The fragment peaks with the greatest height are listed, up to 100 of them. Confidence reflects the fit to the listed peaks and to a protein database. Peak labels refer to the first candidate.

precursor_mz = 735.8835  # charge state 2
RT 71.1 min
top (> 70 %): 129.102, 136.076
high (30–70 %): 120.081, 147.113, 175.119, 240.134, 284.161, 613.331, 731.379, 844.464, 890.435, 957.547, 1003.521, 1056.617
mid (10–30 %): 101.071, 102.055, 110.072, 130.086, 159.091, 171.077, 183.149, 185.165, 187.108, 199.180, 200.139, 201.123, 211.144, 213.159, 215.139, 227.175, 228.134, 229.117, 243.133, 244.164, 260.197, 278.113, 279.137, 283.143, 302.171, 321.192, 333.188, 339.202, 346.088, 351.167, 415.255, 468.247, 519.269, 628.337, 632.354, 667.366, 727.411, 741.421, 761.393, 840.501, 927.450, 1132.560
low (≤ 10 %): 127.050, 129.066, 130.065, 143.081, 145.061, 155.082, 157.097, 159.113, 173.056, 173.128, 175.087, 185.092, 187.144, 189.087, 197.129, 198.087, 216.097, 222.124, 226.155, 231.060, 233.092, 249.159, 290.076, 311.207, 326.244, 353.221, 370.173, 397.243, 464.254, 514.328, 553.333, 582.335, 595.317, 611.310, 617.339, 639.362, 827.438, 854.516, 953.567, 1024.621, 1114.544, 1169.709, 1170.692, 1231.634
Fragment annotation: 175.119 y1+, 333.188 y3+, 519.269 y4+, 632.354 y5+, 761.393 y6+, 890.435 y7+, 1003.521 y8+, 1132.560 y9+, 1231.634 y10+, 240.134 b2+, 339.202 b3+, 468.247 b4+, 1114.544 y9-H2O+, 222.124 b2-H2O+, 321.192 b3-H2O+, 311.207 a3+, 101.071 imm. Q, 102.055 imm. E, 159.091 imm. W
Candidate: [Gln->pyro-Glu]-QKVELEELWSAR
Reliability: secure, 99%
Mods: cyclisation to pyroglutamate on the N-terminus
Precursor error: +0.7 ppm
Matched intensity: 22%
Backbone bonds with an ion: 9 of 11
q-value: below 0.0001
Residues the ladder does not order: Q1-K2, S10-A11

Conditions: Organism of origin: Drosophila melanogaster. The enzyme used for digestion was trypsin. The instrument in this experiment was Q Exactive; ions were fragmented by HCD.